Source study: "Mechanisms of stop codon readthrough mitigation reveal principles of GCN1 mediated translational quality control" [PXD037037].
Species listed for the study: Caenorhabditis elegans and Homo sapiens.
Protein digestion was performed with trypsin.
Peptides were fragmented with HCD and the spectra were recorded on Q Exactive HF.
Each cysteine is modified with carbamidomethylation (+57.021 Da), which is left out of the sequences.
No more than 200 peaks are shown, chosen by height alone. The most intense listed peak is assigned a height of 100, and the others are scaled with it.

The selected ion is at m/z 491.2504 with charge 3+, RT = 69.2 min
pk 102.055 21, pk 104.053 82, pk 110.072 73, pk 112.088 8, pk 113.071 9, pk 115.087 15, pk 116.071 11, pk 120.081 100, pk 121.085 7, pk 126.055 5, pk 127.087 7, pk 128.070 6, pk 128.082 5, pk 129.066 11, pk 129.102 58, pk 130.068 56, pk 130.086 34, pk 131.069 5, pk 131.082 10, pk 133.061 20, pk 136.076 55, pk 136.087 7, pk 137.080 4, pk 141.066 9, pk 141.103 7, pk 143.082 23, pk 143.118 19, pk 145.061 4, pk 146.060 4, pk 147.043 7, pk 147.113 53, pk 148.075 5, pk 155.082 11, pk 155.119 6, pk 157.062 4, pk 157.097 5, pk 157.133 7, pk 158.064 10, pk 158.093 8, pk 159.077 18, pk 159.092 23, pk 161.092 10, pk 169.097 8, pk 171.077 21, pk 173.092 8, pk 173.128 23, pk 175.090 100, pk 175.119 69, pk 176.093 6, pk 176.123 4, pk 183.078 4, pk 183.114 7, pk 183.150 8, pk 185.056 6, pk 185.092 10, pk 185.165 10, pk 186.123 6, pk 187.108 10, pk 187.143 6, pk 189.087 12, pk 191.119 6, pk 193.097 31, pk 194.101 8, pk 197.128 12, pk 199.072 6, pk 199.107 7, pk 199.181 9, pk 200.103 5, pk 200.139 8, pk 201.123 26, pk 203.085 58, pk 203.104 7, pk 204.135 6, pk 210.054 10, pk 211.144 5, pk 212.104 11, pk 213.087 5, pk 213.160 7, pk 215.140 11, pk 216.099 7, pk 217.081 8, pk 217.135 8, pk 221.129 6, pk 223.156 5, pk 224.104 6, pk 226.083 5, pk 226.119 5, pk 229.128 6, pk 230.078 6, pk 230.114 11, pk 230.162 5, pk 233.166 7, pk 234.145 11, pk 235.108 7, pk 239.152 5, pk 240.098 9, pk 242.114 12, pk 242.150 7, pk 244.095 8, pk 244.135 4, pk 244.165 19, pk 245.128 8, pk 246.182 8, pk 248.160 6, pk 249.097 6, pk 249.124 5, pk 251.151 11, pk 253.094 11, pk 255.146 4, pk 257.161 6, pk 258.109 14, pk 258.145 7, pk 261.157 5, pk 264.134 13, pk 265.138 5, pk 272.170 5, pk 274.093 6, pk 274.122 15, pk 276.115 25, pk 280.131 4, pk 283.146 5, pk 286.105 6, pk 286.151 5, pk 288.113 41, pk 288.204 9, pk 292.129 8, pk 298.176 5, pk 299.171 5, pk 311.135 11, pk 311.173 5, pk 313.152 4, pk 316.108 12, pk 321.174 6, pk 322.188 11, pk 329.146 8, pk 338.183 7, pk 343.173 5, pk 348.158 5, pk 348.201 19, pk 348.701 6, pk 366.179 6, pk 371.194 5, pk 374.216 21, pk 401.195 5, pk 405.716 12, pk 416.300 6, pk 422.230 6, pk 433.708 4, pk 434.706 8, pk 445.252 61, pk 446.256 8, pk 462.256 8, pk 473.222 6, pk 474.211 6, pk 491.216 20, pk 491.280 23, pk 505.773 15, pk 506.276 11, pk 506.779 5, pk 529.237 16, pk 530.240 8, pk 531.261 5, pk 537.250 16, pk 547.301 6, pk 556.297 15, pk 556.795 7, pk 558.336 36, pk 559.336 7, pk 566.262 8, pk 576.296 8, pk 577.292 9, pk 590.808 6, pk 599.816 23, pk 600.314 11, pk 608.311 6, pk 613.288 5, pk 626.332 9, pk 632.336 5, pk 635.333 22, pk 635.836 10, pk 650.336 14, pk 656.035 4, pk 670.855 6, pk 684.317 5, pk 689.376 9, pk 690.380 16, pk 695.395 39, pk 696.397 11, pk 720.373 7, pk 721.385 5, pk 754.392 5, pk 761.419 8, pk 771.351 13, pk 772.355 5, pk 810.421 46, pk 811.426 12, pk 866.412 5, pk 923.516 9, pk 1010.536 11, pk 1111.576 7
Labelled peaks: 104.053 [M immonium], 110.072 [H immonium], 112.088 [R-17 immonium], 158.093 [y1-17], 175.090 [a2], 175.119 [y1], 176.093 [a2 iso1], 176.123 [y1 iso1], 200.103 [internal-AGA], 203.085 [b2], 212.104 [internal-AAS-18], 229.128 [y2-17], 230.114 [internal-AAS], 242.150 [internal-LAG], 274.122 [b3], 322.188 [internal-HLA], 348.201 [y7^2], 348.701 [y7^2 iso1], 366.179 [internal-IDH], 374.216 [y4], 405.716 [y8^2], 445.252 [y5], 446.256 [y5 iso1], 462.256 [y9^2], 505.773 [y10^2], 506.276 [y10^2 iso1], 506.779 [y10^2 iso2], 556.297 [y11^2], 556.795 [y11^2 iso1], 558.336 [y6], 559.336 [y6 iso1], 590.808 [y12-18^2], 599.816 [y12^2], 600.314 [y12^2 iso1], 626.332 [y13-18^2], 635.333 [y13^2], 635.836 [y13^2 iso1], 670.855 [y14^2], 695.395 [y7], 696.397 [y7 iso1], 810.421 [y8], 811.426 [y8 iso1], 1010.536 [y10], 1111.576 [y11]
Match: MAASTSIDHLAGAAR
Probability: 99%
Theoretical neutral mass: 1470.7249 Da | Precursor error: +3.0 ppm | Intensity explained: 35%